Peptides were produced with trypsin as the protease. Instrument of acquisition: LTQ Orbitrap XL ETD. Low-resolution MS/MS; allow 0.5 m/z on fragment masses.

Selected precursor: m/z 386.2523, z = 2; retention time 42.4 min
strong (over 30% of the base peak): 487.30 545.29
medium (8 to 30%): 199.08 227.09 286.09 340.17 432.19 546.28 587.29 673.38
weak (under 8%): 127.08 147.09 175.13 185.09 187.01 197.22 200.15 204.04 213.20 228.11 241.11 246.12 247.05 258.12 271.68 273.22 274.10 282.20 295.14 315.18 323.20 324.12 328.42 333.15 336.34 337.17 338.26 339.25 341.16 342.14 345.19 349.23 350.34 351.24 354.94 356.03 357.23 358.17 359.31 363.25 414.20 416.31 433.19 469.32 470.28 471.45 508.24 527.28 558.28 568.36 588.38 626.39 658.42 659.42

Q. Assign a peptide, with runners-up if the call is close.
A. LLLVEGK, probability 99%

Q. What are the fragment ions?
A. 147.09 is y1+, 199.08 is a2+, 204.04 is y2+, 227.09 is b2+, 315.18 is y3-H2O+, 333.15 is y3+, 340.17 is b3+, 414.20 is y4-H2O+, 432.19 is y4+, 433.19 is y4+ M+1, 527.28 is y5-H2O+, 545.29 is y5+, 546.28 is y5+ M+1, 568.36 is b5+, 658.42 is y6+, 659.42 is y6+ M+1

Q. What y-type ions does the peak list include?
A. y1, y2, y3, y4, y5 and y6.